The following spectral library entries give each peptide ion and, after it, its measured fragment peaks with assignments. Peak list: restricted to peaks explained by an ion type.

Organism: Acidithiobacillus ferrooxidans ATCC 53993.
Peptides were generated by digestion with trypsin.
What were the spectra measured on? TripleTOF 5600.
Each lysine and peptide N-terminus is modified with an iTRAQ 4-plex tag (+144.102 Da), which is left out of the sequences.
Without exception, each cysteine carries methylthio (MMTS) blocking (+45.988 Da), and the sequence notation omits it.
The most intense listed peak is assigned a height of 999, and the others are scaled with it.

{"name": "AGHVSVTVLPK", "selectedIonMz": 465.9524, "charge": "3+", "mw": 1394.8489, "peak_list": [[110.072, 70, "immonium H"], [216.148, 36, "b1"], [255.150, 86, "b4^2+"], [273.171, 91, "b2"], [291.216, 564, "y1"], [339.192, 38, "b6-18^2+"], [382.232, 508, "a3"], [388.268, 999, "y2"], [410.226, 48, "b3"], [501.351, 122, "y3"], [509.294, 156, "b4"], [578.315, 193, "b5-18"], [596.324, 239, "b5"], [667.396, 27, "a6"], [695.400, 36, "b6"], [778.441, 128, "b7-18"], [796.432, 27, "b7"]]}
Est. probability: 99%

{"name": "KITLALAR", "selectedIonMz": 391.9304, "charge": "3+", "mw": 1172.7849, "peak_list": [[157.134, 181, "int. LA-28"], [158.095, 310, "y1-17"], [175.121, 659, "y1"], [185.130, 182, "int. LA"], [187.144, 166, "int. IT-28"], [215.140, 293, "int. IT"], [229.132, 505, "y2-17"], [286.178, 258, "int. TLA"], [307.218, 392, "b3-18^2+"], [359.237, 276, "y3"], [389.308, 187, "a1"], [408.283, 139, "b5^2+"], [413.255, 144, "y4-17"], [417.307, 554, "b1"], [430.276, 999, "y4"], [502.400, 113, "a2"], [526.329, 123, "y5-17"], [530.390, 181, "b2"], [543.365, 721, "y5"], [603.440, 88, "a3"], [613.430, 242, "b3-18"], [631.439, 344, "b3"], [644.409, 617, "y6"], [744.519, 140, "b4"], [757.492, 407, "y7"], [815.565, 122, "b5"]]}
Est. probability: 99%

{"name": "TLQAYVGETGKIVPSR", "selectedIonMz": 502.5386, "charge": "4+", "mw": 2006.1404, "peak_list": [[102.054, 115, "immonium E"], [136.076, 694, "immonium Y"], [145.110, 233, "whole tag"], [175.121, 218, "y1"], [218.163, 171, "a1"], [246.158, 298, "b1"], [331.245, 123, "a2"], [342.180, 220, "y3-17"], [431.273, 150, "int. TGK"], [442.276, 198, "y7-17^2+"], [458.269, 139, "y4"], [459.303, 314, "a3"], [487.297, 999, "b3"], [541.311, 122, "b4-17"], [544.355, 114, "int. TGKI"], [558.338, 922, "b4"], [571.359, 126, "y5"], [716.401, 103, "y12-18^2+"], [721.400, 162, "b5"], [900.565, 218, "y7"], [1001.614, 186, "y8"], [1187.679, 447, "y10"], [1286.759, 207, "y11"]]}
Est. probability: 99%

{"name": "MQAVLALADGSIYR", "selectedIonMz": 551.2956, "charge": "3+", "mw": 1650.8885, "peak_list": [[136.072, 58, "immonium Y"], [145.109, 108, "whole tag"], [175.115, 109, "y1"], [187.070, 50, "int. AD"], [248.151, 86, "a1"], [258.142, 43, "int. GSI"], [276.147, 149, "b1"], [321.155, 143, "y2-17"], [338.174, 63, "y2"], [404.205, 237, "b2"], [447.253, 185, "a3"], [451.260, 58, "y3"], [475.239, 999, "b3"], [538.299, 73, "y4"], [546.317, 125, "a4"], [574.308, 809, "b4"], [595.315, 524, "y5"], [687.394, 454, "b5"], [693.320, 59, "y6-17"], [710.340, 326, "y6"], [758.426, 145, "b6"], [763.367, 55, "y7-18"], [876.453, 43, "y8-18"], [894.460, 158, "y8"]]}
Est. probability: 99%